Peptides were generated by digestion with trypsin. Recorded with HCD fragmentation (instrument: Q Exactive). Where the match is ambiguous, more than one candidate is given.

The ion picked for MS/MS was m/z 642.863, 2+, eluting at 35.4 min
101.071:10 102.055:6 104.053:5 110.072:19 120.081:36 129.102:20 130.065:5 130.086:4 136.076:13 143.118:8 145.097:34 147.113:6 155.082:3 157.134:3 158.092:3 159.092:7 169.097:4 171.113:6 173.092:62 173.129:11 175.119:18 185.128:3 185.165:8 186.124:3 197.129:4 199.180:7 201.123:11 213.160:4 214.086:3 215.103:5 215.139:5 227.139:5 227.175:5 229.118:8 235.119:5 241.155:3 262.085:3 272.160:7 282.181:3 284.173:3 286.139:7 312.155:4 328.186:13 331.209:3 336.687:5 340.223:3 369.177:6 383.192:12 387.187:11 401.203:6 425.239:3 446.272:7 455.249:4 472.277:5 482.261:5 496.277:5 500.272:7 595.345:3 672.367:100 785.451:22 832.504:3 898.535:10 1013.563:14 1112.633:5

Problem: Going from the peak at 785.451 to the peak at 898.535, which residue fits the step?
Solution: With a residue mass of 113.084, leucine or isoleucine (L/I) matches the gap of 113.084.

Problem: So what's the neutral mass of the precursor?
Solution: That works out to 1283.711 Da: (m/z − 1.00728) × 2.

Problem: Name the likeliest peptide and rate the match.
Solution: TAVDLLPETVAR
ID confidence: 99%

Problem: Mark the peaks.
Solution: E immonium = 102.06 | AV-CO internal = 143.12 | a2 = 145.10 | b2-H2O = 155.08 | y1-NH3 = 158.09 | AV internal = 171.11 | b2 = 173.09 | TV-CO internal = 173.13 | y1 = 175.12 | LL-CO internal = 199.18 | TV internal = 201.12 | VD internal = 215.10 | LL internal = 227.18 | DL internal = 229.12 | b3 = 272.16 | AVD internal = 286.14 | VDL internal = 328.19 | y6 2+ = 336.69 | b4-H2O = 369.18 | b4 = 387.19 | ETVA internal = 401.20 | y4 = 446.27 | a5 = 472.28 | b5-H2O = 482.26 | b5 = 500.27 | b6-H2O = 595.35 | y6 = 672.37 | y7 = 785.45 | y8 = 898.54 | y9 = 1013.56 | y10 = 1112.63

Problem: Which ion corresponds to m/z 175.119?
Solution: For m/z 175.119, the assignment is y1: the last residue (R), charge 1+.